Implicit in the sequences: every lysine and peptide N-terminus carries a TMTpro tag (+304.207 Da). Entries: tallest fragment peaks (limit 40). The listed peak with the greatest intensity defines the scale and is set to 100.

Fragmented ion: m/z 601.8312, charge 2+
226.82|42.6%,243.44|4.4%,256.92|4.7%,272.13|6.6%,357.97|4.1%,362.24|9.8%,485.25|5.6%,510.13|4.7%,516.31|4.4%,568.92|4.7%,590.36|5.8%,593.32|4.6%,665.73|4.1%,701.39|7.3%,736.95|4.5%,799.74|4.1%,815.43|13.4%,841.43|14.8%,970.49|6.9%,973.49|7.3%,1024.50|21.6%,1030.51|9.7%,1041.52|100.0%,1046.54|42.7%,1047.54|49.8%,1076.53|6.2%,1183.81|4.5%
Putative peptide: GPGGQNVNR (near certain, 98%)
Modified residues: only the fixed ones
Formula: C43[13C]7H84N16[15N]2O16
Calculated mass: 1201.6488 Da
Precursor mass error: -0.8 ppm
Intensity explained: 17%
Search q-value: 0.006
Protein: Peptidyl-tRNA hydrolase (Bd2164, Q6ML56)
Location: 20-28
Organism: Bdellovibrio bacteriovorus
Peak identities: 841.43 is y8 | 362.24 is b1 | 516.31 is b3 | 701.39 is b5 | 815.43 is b6 | 272.13 is y2-17 | 485.25 is y4-17 | 593.32 is precursor-17(2+)

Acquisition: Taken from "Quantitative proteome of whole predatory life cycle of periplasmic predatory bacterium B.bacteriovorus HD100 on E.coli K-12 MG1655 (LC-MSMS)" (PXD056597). The sample is from Bdellovibrio bacteriovorus HD100. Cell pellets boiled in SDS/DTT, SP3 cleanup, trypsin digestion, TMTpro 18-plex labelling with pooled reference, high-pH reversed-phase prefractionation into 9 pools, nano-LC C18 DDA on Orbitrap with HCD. Experimental condition: strain: HD100 and K-12 MG1655; material: cell pellet; genotype: wild type; medium: Ca/HEPES buffer. Digestion protease: trypsin. Spectra were acquired on Orbitrap Fusion Lumos.